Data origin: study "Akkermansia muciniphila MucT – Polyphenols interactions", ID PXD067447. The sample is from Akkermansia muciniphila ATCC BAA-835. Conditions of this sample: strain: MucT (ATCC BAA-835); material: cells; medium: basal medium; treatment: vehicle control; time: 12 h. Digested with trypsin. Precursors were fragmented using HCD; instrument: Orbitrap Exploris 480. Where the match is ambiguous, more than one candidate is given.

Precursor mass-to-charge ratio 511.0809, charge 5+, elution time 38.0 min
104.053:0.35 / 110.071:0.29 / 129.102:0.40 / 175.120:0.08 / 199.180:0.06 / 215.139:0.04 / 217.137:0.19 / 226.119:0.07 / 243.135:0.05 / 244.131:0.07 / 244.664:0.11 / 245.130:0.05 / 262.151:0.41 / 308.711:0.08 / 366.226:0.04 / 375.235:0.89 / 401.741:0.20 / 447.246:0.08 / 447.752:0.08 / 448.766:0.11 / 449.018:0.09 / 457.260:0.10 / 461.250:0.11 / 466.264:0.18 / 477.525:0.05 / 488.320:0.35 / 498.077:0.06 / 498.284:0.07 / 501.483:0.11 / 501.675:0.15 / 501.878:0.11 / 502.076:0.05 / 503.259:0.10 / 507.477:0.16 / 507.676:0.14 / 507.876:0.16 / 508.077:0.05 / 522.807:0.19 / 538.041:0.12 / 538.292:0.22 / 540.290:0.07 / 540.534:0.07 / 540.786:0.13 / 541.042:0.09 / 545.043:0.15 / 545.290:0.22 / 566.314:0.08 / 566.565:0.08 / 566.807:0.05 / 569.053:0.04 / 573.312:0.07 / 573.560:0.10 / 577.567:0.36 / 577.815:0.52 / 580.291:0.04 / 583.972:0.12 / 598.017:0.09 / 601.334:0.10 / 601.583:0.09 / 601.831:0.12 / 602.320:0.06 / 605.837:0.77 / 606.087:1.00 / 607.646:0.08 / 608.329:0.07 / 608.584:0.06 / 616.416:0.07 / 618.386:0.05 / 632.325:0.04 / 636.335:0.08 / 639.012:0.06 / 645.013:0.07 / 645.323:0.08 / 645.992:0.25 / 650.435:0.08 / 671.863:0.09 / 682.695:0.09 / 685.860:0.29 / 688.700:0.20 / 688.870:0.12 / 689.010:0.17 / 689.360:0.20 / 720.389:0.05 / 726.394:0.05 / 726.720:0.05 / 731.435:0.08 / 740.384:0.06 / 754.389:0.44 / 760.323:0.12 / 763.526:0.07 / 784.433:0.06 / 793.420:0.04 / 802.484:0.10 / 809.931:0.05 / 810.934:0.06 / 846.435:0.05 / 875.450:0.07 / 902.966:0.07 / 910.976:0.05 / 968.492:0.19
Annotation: 175.120 = y1, 262.151 = y2, 375.235 = y3, 488.320 = y4, 244.664 = y4(2+), 616.416 = y5, 308.711 = y5(2+), 731.435 = y6, 366.226 = y6(2+), 802.484 = y7, 401.741 = y7(2+), 466.264 = y8(2+), 522.807 = y9(2+), 598.017 = y15(3+), 245.130 = b2, 760.323 = b6, 636.335 = b10(2+), 685.860 = b11(2+), 754.389 = b12(2+), 503.259 = b12(3+), 810.934 = b13(2+), 875.450 = b14(2+), 583.972 = b14(3+), 910.976 = b15(2+), 607.646 = b15(3+), 968.492 = b16(2+), 645.992 = b16(3+), 688.700 = b17(3+), 726.394 = b18(3+), 457.260 = y8-H2O(2+), 217.137 = a2, 507.477 = precursor-H2O(5+), 507.676 = precursor-NH3(5+), 215.139 = int(LE-CO), 243.135 = int(LE), 244.131 = int(DK), 104.053 = M immonium, 110.071 = H immonium, 507.876 = precursor-NH3(5+)+i, 508.077 = precursor-NH3(5+)+2i
Sequences that fit: {"MLERDDLERIVHLEADKLISR": "near certain"}
Mods: none | Precursor error: +3.6 ppm | Backbone bonds with an ion: 13 of 20 | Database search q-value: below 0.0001 | Protein's organism: Akkermansia muciniphila | Measured neutral mass: 2550.368 Da | Order not shown by the fragments: M1-L2, E3-D6, L7-I10